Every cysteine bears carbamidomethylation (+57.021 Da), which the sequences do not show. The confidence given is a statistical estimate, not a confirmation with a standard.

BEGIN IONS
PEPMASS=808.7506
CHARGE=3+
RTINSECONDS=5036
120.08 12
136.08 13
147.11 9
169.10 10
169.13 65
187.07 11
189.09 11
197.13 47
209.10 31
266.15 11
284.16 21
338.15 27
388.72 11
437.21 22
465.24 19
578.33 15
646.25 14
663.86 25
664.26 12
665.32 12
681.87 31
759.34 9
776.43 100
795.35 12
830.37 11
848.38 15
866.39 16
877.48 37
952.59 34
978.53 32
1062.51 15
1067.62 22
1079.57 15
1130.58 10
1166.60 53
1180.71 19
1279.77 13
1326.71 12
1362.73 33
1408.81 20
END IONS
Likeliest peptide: TSSSSTMIAPVPVSTTTPTLGGGFK 0.99
Modifications: none
Theoretical neutral mass: 2423.2254 Da
Backbone bonds with an ion: 12 of 24
Neutral mass: 2423.230 Da
Peak labels:
- imm. F, 120.08
- y(1), 147.11
- int(AP), 169.10
- int(PV-CO), 169.13
- b(2), 189.09
- int(PV), 197.13
- int(PVS-H2O), 266.15
- int(PVS), 284.16
- y(8)++, 388.72
- y(5), 465.24
- y(6), 578.33
- b(7)-H2O, 664.26
- y(14)++, 681.87
- y(8), 776.43
- b(8), 795.35
- b(9)-H2O, 848.38
- b(9), 866.39
- y(9), 877.48
- y(10), 978.53
- b(11), 1062.51
- y(11), 1079.57
- y(12), 1166.60
- y(14), 1362.73

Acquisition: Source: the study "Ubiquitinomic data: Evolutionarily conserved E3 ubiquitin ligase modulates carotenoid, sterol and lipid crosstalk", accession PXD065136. Sample species: Phaffia rhodozyma. The study asks how the E3 ubiquitin ligase PTR1 regulates carotenoid, sterol and lipid metabolism in the astaxanthin-producing yeast Xanthophyllomyces dendrorhous. Ubiquitinated peptides from wild-type strain CBS 6938 cells were compared with those from a PTR1-disrupted mutant. Sample details: strain: CBS 6938; material: cells; time: 12 h culture; extract: K-ε-GG ubiquitin remnant peptide enrichment. The digesting enzyme was trypsin. The measurements used Q Exactive HF-X as the mass spectrometer and HCD for fragmentation.